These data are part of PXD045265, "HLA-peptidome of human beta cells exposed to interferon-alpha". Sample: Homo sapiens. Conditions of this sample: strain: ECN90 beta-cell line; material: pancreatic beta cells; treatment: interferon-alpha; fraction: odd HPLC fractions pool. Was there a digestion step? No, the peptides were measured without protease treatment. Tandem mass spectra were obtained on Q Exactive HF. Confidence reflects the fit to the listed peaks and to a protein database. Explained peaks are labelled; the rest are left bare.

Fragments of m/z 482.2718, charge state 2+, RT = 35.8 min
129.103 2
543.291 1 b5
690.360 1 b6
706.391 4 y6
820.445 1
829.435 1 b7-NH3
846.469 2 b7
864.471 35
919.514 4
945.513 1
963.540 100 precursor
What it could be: {"TRGEVFRV": "90%"}
Chemical formula: C42H70N14O12
Calculated mass: 962.5298 Da
Error: -0.7 ppm
Matched intensity: 72%
Cleavages seen: 4 of 7
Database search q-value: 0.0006
Order not shown by the fragments: T1-R2, G3-V5